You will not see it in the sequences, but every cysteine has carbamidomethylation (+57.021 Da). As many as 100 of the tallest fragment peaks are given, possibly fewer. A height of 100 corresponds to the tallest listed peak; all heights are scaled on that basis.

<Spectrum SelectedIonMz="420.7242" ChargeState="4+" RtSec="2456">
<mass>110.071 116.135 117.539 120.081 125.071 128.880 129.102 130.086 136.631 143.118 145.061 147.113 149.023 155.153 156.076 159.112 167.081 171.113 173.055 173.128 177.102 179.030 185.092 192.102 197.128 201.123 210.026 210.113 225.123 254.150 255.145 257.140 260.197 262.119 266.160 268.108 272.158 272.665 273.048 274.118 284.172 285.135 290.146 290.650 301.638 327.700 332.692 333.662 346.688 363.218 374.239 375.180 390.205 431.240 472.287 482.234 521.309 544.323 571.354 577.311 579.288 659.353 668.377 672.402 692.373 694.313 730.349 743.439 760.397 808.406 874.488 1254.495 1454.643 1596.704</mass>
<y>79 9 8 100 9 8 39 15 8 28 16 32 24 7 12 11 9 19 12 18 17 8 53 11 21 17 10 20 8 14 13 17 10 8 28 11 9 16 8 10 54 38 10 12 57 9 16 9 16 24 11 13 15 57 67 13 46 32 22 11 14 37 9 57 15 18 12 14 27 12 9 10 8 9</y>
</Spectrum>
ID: DPSVHGTILTDIFHK [99%]
Modifications: none
Chemical formula: C76H118N20O23
Mass error: -0.1 ppm
Explained intensity: 40%
Bonds covered: 7 of 14
Precursor neutral mass: 1678.868 Da
Residues the ladder does not order: D1-T7
Annotated peaks: 110.071 imm H | 120.081 imm F | 129.102 y1-18 | 130.086 y1-17 | 147.113 y1 | 185.092 a2 | 254.150 internal GTI-18 | 266.160 y2-18 | 272.158 internal GTI | 272.665 y4(2+) | 284.172 y2 | 431.240 y3 | 544.323 y4 | 579.288 internal PSVHGT | 659.353 y5 | 694.313 b7 | 760.397 y6

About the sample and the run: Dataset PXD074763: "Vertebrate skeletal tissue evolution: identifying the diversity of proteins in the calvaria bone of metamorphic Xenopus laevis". Material from Xenopus laevis was analysed. Recorded for this sample: material: calvaria bone (frontoparietal); time: stage NF60 (metamorphic tadpole). enzyme=trypsin. Tandem mass spectra were obtained on Q Exactive HF-X by means of HCD fragmentation.